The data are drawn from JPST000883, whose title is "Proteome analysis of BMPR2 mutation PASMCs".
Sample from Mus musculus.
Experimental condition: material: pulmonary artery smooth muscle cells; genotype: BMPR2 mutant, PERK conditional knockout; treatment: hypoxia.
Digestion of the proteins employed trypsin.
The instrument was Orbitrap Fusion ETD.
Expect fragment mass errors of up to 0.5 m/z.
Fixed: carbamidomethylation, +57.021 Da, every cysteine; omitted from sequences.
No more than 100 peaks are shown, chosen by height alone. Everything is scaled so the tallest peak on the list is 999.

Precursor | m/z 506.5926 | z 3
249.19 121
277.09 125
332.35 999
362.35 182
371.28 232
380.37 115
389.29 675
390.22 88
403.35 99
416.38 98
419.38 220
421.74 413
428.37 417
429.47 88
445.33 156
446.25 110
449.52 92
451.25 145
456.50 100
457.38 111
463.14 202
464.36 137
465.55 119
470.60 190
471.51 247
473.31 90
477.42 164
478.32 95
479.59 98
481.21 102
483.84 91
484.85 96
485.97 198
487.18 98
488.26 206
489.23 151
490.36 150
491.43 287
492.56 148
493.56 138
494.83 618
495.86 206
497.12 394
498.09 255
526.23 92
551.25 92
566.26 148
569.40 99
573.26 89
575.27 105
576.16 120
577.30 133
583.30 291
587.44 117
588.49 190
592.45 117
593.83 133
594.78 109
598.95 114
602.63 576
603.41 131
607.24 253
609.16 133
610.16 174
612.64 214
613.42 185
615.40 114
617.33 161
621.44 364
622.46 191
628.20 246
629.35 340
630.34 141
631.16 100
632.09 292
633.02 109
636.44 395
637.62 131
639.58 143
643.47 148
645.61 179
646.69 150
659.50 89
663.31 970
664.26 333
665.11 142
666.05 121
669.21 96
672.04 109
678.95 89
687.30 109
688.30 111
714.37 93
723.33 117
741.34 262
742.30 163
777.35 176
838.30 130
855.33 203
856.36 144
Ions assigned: 451.25 y3, 566.26 y4, 663.31 y5, 332.35 y5^2, 777.35 y6, 389.29 y6^2, 621.44 y10^2, 277.09 b2, 628.20 b5, 741.34 b6, 371.28 b6^2, 855.33 b7, 428.37 b7^2, 664.26 y5 M+1, 742.30 b6 M+1, 856.36 b7 M+1
Proposed peptide: YLSYTLNPDYIR
Estimated probability: 99%
Other candidates: -
Matched intensity: 29%
Cleavages seen: 6 of 11
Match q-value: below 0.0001
Measured neutral mass: 1516.756 Da
Residues whose order the peaks leave open: Y1-L2, S3-T5, Y10-R12